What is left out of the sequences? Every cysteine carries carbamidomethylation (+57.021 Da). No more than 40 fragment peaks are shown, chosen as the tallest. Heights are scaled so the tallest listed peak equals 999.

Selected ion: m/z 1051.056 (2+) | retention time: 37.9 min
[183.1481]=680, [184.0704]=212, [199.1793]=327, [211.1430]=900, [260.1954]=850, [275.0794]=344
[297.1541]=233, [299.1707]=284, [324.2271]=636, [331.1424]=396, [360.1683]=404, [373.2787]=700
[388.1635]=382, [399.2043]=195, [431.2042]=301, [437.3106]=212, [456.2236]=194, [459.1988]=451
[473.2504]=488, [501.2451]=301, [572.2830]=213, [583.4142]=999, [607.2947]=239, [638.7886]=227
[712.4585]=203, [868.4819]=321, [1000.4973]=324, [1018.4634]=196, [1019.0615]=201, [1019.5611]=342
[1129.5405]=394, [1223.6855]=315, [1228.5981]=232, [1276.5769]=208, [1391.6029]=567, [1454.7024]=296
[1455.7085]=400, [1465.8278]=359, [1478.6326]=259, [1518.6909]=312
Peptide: IGCGLAGGKWEM[+15.9949]IEPIILK
Confidence: 0.99
Lower-ranked matches: none close
Modified residues: oxidation on M12; Formula: C95H157N23O26S2; Backbone bonds with an ion: 11 of 18; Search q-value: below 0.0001; From protein: Appr-1-p processing domain protein (Fjoh_0749, A5FLX7); Position in protein: 124-142; Organism: Flavobacterium johnsoniae
Peaks accounted for:
m/z 583.41: y5
m/z 260.20: y2
m/z 373.28: y3
m/z 324.23: PII internal
m/z 473.25: a5
m/z 360.17: a4
m/z 1455.71: b14-CH4SO M+1
m/z 331.14: b3
m/z 1129.54: b11
m/z 388.16: b4
m/z 1465.83: y13-CH4SO
m/z 275.08: GCG internal
m/z 1019.56: prec-CH4SO++ M+1
m/z 1000.50: b10
m/z 1518.69: b14
m/z 501.25: b5
m/z 1454.70: b14-CH4SO
m/z 299.17: GLAG internal
m/z 638.79: b12++
m/z 572.28: b6
m/z 437.31: PIIL internal
m/z 1276.58: b12
m/z 712.46: y6
m/z 1019.06: prec-CH4SO++
m/z 399.20: b9-NH3++

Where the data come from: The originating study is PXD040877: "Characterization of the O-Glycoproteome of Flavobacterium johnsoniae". The sample was sourced from Flavobacterium johnsoniae UW101. Recorded for this sample: strain: UW101; material: soluble fraction; extract: SDS-PAGE gel bands, trypsin digest. Proteins were proteolysed with trypsin. Acquired on Orbitrap Fusion Lumos.